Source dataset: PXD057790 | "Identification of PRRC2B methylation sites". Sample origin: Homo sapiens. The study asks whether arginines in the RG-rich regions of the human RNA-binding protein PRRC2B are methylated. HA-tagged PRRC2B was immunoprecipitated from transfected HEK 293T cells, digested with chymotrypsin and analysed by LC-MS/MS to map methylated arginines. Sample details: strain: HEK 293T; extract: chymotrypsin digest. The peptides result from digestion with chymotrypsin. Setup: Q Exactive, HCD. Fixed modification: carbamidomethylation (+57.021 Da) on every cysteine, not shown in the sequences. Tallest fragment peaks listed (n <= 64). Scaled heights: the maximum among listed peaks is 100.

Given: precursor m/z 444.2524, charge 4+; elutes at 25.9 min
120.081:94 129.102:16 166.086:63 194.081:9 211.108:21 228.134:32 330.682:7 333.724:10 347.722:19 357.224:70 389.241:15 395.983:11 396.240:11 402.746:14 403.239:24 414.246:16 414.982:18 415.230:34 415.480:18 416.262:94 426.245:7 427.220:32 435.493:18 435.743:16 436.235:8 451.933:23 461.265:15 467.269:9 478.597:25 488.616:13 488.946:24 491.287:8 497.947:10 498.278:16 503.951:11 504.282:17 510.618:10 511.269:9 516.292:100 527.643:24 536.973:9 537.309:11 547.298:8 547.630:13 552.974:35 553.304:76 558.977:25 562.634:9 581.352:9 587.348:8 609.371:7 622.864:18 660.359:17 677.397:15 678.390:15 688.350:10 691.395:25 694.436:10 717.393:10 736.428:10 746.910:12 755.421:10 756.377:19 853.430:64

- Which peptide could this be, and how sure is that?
  VQLKRQPAPPREAHF, secure, 99%

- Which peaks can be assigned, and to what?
  * 516.292 = y13+++
* 120.081 = Imm-F
* 853.430 = y7
* 166.086 = y1
* 228.134 = b2
* 427.220 = y7++
* 478.597 = y12+++
* 558.977 = y14+++
* 211.108 = b2-NH3
* 756.377 = y6
* 537.309 = b14+++ iso1
* 717.393 = y12++
* 736.428 = b13++
* 688.350 = int(PPREAH)
* 511.269 = y9++
* 536.973 = b14+++
* 491.287 = b13+++